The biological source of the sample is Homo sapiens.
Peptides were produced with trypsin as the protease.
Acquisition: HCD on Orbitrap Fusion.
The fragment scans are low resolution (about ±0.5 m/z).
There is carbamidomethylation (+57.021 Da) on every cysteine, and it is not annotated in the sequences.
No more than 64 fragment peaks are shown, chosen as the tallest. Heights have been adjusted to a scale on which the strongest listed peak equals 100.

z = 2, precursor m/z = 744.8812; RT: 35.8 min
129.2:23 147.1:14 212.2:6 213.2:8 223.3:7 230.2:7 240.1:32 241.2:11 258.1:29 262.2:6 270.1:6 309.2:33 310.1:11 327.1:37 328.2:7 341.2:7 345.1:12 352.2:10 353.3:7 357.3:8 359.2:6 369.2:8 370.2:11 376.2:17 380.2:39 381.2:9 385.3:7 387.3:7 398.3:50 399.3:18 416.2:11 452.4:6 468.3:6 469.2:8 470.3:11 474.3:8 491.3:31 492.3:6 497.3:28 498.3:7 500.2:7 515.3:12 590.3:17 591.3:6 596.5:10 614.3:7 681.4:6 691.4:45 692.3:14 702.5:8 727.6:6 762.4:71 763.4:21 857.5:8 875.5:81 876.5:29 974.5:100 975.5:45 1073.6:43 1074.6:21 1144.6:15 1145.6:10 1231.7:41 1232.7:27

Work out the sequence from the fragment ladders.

The precursor's neutral mass is 1487.748 Da, given m/z 744.8812 and charge 2+.

y series, read from the C-terminus, starting from water plus a proton (19.018):
y1 147.1: +128.1 = K/Q
y2 262.2: +115.1 = D
y3 376.2: +114.0 = N
y4 491.3: +115.1 = D
y5 590.3: +99.0 = V
y6 691.4: +101.1 = T
y7 762.4: +71.0 = A
y8 875.5: +113.1 = L/I
y9 974.5: +99.0 = V
y10 1073.6: +99.1 = V
y11 1144.6: +71.0 = A
y12 1231.7: +87.1 = S
Step from the last y ion to MH+: 257.1 = a gap that fits A + W, or C(+57.02) + P, or E + K/Q, or R + T (order open)

b-ion series, N-terminus onward, starting at 1.007 (a proton):
b2 258.1: +257.1 = a gap that fits A + W, or C(+57.02) + P, or E + K/Q, or R + T (order open)
b3 345.1: +87.0 = S
b4 416.2: +71.1 = A
b5 515.3: +99.1 = V
b6 614.3: +99.0 = V
b7 727.6: +113.3 = L/I

Reading, N- to C-terminus: [257.1 Da]SAVVLATVDND(K/Q) (unresolved stretches are given as masses). Read L as L or I.

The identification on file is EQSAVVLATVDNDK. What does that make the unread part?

257.1 = EQ (calculated 257.101)
The whole peptide comes to 1487.747 Da, against 1487.748 measured.

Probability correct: 0.99
Fragment assignments: y1 (147.1), y2 (262.2), y3 (376.2), y4 (491.3), y5 (590.3), y6 (691.4), y7 (762.4), y8 (875.5), y9 (974.5), y10 (1073.6), y11 (1144.6), y12 (1231.7), b2 (258.1), b3 (345.1), b4 (416.2), b5 (515.3), b6 (614.3), b7 (727.6), y1-H2O (129.2), y3-NH3 (359.2), y4-NH3 (474.3), y8-H2O (857.5), b2-H2O (240.1), b3-H2O (327.1), b4-H2O (398.3), b5-H2O (497.3), b6-H2O (596.5), a2 (230.2), y4 isotope (492.3), y5 isotope (591.3), y6 isotope (692.3), y7 isotope (763.4), y8 isotope (876.5), y9 isotope (975.5), y10 isotope (1074.6), y11 isotope (1145.6), y12 isotope (1232.7)